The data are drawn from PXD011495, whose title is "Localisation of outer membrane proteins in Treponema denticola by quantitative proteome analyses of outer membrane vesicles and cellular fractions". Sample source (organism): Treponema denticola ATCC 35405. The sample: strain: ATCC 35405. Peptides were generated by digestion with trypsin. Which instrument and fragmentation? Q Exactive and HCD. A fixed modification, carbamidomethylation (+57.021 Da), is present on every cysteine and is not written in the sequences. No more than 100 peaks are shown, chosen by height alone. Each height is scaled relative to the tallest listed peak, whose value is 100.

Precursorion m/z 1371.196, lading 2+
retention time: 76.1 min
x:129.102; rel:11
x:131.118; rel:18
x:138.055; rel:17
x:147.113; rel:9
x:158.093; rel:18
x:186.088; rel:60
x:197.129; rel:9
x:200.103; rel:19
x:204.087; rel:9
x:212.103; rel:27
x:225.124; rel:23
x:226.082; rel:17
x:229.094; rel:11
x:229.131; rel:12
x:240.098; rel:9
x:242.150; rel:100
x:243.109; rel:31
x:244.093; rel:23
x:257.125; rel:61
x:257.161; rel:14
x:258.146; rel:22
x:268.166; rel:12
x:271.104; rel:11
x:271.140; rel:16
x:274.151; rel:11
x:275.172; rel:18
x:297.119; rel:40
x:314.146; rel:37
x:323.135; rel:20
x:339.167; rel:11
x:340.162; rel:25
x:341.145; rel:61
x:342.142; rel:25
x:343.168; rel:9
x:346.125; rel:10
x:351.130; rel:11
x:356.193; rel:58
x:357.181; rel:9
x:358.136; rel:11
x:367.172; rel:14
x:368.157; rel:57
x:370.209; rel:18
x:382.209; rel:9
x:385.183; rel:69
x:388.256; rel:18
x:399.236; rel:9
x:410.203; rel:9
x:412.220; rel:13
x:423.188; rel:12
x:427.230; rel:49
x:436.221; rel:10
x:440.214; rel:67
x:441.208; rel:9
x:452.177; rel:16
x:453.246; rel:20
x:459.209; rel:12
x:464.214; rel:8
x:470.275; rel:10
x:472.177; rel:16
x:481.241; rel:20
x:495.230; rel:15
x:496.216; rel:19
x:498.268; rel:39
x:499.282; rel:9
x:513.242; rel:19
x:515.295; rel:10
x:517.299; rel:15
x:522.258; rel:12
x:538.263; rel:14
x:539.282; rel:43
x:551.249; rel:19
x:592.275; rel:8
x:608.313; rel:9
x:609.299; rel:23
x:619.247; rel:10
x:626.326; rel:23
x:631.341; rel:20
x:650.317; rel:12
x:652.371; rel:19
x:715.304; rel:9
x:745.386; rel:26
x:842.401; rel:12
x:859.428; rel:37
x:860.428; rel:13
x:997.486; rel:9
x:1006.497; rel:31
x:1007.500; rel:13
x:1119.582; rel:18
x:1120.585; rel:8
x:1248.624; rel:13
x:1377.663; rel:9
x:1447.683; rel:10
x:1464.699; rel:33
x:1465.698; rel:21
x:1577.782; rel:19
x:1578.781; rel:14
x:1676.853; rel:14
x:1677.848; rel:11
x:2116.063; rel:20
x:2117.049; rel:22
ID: IQNAAQPNEVVISEELFNNNEIQK (confidence 99%)
Intensity explained: 63%
Backbone bonds with an ion: 19 of 23
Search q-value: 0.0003
Protein match: Adenylate/guanylate cyclase catalytic domain protein (TDE_0205, Q73R86)
Position in protein: 299-322
Organism: Treponema denticola
Precursor neutral mass: 2740.377 Da
Residues the ladder does not order: I1-Q2, P7-V10
Peak labels: y1-H2O at 129.10; y1 at 147.11; b2-NH3 at 225.12; b2 at 242.15; int NAA at 257.13; y2-H2O at 257.16; y2-NH3 at 258.15; int AAQ at 271.14; y2 at 275.17; int QNA at 314.15; int PNE-H2O at 323.14; b3-NH3 at 339.17; int QPN at 340.16; int PNE at 341.15; int SEE at 346.13; b3 at 356.19; int NNE at 358.14; int QNAA at 385.18; y3 at 388.26; a4 at 399.24; b4-NH3 at 410.20; b4 at 427.23; int PNEV at 440.21; int ISEE at 459.21; a5 at 470.28; int NNNE at 472.18; b5-NH3 at 481.24; b5 at 498.27; y4 at 517.30; int PNEVV at 539.28; b6-H2O at 608.31; b6-NH3 at 609.30; b6 at 626.33; y5 at 631.34; int PNEVVI at 652.37; y6 at 745.39; y7-NH3 at 842.40; y7 at 859.43; y7 13C at 860.43; y8 at 1006.50; y8 13C at 1007.50; y9 at 1119.58; y9 13C at 1120.59; y10 at 1248.62; y11 at 1377.66; y12-NH3 at 1447.68; y12 at 1464.70; y12 13C at 1465.70; y13 at 1577.78; y13 13C at 1578.78; y14 at 1676.85; y14 13C at 1677.85; y18 at 2116.06; y18 13C at 2117.05